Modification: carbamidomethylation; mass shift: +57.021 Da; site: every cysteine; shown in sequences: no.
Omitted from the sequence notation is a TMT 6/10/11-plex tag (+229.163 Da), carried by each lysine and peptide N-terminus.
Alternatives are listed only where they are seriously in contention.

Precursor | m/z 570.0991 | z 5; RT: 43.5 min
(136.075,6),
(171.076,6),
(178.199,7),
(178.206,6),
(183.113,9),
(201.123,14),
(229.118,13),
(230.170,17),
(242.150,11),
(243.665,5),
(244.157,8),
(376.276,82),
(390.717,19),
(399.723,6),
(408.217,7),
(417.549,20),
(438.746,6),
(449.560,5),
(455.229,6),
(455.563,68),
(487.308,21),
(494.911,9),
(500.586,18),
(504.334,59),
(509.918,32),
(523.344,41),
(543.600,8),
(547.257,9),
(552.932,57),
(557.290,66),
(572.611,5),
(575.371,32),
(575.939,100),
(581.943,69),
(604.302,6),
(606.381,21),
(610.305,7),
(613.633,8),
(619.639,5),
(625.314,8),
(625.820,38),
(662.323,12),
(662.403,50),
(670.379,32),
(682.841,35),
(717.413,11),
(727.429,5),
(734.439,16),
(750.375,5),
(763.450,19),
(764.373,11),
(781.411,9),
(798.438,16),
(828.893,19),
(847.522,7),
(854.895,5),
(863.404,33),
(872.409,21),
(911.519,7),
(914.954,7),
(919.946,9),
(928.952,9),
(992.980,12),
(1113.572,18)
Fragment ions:
y1+ +K	376.276
y2+ +Q	504.334
y3+ +A	575.371
y4+ +S	662.403
y5+ +T	763.450
b6+	911.519
b8+ +SD	1113.572
b8++	557.290
b9++ +H	625.820
b9+++	417.549
b10++ +N	682.841
b10+++	455.563
b11++ +Y	764.373
b11+++	509.918
b12++ +E	828.893
b12+++	552.932
b13++ +S	872.409
b13+++	581.943
b14++ +I	928.952
b14+++	619.639
b15++ +Q	992.980
b15+++	662.323
y2-NH3+	487.308
y2-NH3++	244.157
b13-H2O++	863.404
b14-H2O++	919.946
int SI-H2O	183.113
int SI	201.123
int EV	229.118
int IQ	242.150
Imm-Y	136.075
whole tag	230.170
Assignment: RAPEEVSDHNYESIQVTSAQK (confidence 99%)
Modified residues: only the fixed ones
Theoretical neutral mass: 2845.4612 Da
Precursor error: -0.7 ppm
Explained intensity: 68%
Bond coverage: 14 of 20
Source protein: Delta(3,5)-Delta(2,4)-dienoyl-CoA isomerase, mitochondrial (Ech1, O35459)
Residues: 44-64
Neutral mass: 2845.459 Da
Order taken from the database: R1-V6, S7-D8

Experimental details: Organism: Mus musculus. Experimental condition: run type: fraction series; material: liver; genotype: Hlcs floxed; time: 24 h fasted; tmt mix: eGFP-injected control and iCre-injected Hlcs liver knockout; fraction: 18. Proteolysis was carried out with trypsin. Fragment spectra were generated by HCD and measured on Orbitrap Fusion Lumos.